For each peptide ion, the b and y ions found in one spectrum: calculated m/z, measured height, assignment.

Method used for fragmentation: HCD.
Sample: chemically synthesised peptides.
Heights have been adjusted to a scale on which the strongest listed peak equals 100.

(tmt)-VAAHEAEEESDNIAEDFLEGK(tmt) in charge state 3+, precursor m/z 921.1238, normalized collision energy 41
304.690[58] (b4++)
329.239[17] (b1)
369.211[100] (b5++)
376.276[22] (y1)
400.276[30] (b2)
404.729[72] (b6++)
433.297[79] (y2)
469.251[78] (b7++)
471.313[83] (b3)
533.772[65] (b8++)
562.340[58] (y3)
598.293[44] (b9++)
608.372[50] (b4)
641.809[13] (b10++)
675.424[32] (y4)
699.323[43] (b11++)
737.414[45] (b5)
756.344[19] (b12++)
808.451[23] (b6)
812.886[3] (b13++)
822.492[24] (y5)
937.519[33] (y6)
1066.562[20] (y7)
1137.599[17] (y8)
1195.579[5] (b9)
1250.683[2] (y9)
1397.638[3] (b11)
1511.681[3] (b12)

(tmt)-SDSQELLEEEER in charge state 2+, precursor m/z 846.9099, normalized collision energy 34
175.119[82] (y1)
304.162[94] (y2)
317.202[24] (b1)
432.229[100] (b2)
433.204[29] (y3)
519.261[18] (b3)
562.247[41] (y4)
647.320[24] (b4)
691.289[12] (y5)
776.362[76] (b5)
804.373[18] (y6)
889.446[65] (b6)
917.457[24] (y7)
1002.531[35] (b7)
1046.500[12] (y8)
1131.573[18] (b8)
1260.616[12] (b9)
1261.591[35] (y10)
1389.658[12] (b10)
1518.701[6] (b11)

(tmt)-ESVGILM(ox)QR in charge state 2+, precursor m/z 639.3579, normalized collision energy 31
175.119[60] (y1)
303.178[20] (y2)
359.213[68] (b1)
446.245[38] (b2)
545.313[40] (b3)
563.297[4] (y4)
602.335[43] (b4)
715.419[100] (b5)
733.403[30] (y6)
828.503[92] (b6)
832.471[15] (y7)
919.503[41] (y8)
975.538[25] (b7)
1103.597[19] (b8)

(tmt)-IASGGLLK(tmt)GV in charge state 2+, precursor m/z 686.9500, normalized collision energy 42
343.254[100] (b1)
414.291[48] (b2)
501.323[20] (b3)
532.366[45] (y3)
558.345[11] (b4)
599.900[13] (b8++)
615.366[39] (b5)
628.411[6] (b9++)
645.450[21] (y4)
728.450[41] (b6)
758.534[6] (y5)
815.555[7] (y6)
841.534[22] (b7)
872.577[11] (y7)
959.609[16] (y8)
1030.646[26] (y9)

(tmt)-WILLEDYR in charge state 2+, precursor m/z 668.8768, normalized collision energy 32
175.119[6] (y1)
338.182[100] (y2)
416.250[12] (b1)
453.209[4] (y3)
529.334[10] (b2)
642.418[11] (b3)
695.336[2] (y5)
755.502[8] (b4)
808.420[4] (y6)
884.544[7] (b5)
921.504[6] (y7)
999.571[64] (b6)
1162.635[2] (b7)

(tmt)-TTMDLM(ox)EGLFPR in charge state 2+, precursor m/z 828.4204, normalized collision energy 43
175.119[25] (y1)
272.172[44] (y2)
331.218[35] (b1)
419.240[11] (y3)
432.266[26] (b2)
433.215[2] (y7++)
532.324[4] (y4)
563.306[13] (b3)
589.346[51] (y5)
678.333[100] (b4)
718.388[12] (y6)
791.417[31] (b5)
938.452[2] (b6)
1124.516[2] (b8)